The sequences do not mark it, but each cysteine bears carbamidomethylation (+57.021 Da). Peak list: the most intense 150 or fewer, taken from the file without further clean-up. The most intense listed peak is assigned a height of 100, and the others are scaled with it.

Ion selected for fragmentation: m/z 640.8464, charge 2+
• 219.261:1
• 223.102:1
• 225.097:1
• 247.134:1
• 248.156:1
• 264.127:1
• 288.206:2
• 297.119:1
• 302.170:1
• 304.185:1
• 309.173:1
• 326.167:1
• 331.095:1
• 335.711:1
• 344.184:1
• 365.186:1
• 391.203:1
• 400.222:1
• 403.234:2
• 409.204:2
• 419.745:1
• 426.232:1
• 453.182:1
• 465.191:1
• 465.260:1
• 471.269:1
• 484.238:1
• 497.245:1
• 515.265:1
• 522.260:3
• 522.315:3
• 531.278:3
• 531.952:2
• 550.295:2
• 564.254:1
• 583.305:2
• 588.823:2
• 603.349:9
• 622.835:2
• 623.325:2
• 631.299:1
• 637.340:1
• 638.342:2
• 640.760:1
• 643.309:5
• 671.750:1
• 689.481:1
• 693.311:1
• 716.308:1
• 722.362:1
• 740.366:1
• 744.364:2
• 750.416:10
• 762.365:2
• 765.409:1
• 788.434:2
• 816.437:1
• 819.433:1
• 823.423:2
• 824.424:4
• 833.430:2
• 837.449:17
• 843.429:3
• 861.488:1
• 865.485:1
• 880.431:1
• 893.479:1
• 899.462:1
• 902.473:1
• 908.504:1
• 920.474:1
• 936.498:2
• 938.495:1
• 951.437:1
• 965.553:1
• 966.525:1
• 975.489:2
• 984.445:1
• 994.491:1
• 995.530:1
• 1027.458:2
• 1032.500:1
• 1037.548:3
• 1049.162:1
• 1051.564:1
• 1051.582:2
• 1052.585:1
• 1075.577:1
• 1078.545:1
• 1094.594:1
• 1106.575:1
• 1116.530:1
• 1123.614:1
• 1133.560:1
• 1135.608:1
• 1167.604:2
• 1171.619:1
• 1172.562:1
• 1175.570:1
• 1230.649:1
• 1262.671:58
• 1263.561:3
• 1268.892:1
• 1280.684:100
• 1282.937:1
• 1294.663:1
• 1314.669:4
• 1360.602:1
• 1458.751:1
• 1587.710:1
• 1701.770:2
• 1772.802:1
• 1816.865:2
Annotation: 288.206 (y2); 403.234 (y3); 426.232 (b3-H2O); 497.245 (b8++); 531.278 (b4); 603.349 (y5); 750.416 (y6); 762.365 (b6-NH3); 819.433 (y7-H2O); 837.449 (y7); 975.489 (b8-H2O); 1051.582 (y8); 1052.585 (y8 isotope); 1106.575 (b9); 1135.608 (y9-NH3); 1280.684 (precursor)
Match: QTK[+86.0368]SFTVDIR [90%]
Modifications: hydroxyisobutyrylation on K3
Elemental formula: C56H93N15O19
Bonds covered: 7 of 9
Protein: Vigilin (Hdlbp, Q8VDJ3)
Taxon: Mus musculus
Precursor neutral mass: 1279.678 Da

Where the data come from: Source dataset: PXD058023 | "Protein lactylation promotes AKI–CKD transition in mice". The material is from Mus musculus. Conditions of this sample: material: kidney. The peptides come from proteins digested with trypsin. Acquisition was done on timsTOF Pro. The software merged each recognised isotope cluster into one peak at charge 1.